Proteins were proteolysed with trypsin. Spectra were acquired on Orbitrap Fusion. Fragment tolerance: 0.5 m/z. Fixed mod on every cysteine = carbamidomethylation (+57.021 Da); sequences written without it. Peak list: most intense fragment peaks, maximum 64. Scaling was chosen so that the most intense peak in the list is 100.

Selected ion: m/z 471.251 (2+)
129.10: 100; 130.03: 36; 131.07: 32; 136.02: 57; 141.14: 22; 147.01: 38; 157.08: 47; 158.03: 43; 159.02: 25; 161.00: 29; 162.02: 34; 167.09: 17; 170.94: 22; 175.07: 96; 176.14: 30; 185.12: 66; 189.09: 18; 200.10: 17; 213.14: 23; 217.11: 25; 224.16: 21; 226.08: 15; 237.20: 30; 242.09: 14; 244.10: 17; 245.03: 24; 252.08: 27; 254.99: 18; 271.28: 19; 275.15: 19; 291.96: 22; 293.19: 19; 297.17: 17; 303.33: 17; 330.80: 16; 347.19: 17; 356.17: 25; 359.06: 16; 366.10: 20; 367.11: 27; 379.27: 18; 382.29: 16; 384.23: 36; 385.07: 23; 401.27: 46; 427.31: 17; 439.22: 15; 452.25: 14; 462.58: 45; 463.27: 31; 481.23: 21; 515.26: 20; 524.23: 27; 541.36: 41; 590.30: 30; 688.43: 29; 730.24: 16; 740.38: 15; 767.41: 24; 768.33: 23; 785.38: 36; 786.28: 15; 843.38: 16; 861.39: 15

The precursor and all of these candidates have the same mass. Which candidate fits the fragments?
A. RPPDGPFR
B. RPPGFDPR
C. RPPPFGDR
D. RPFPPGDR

D, sequence RPFPPGDR. b and y ions that find a matching peak: 5 for A, 5 for B, 7 for C and 9 for D.

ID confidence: fairly confident, 95%
Fragment matches:
129.10 a1+
157.08 y1-H2O+
175.07 y1+
226.08 a2+
237.20 b2-NH3+
271.28 y5++
347.19 y3+
401.27 b3+
462.58 prec-H2O++
481.23 b4-NH3+
524.23 y5-NH3+
541.36 y5+
688.43 y6+
767.41 b7+
785.38 y7+
786.28 y7+ iso1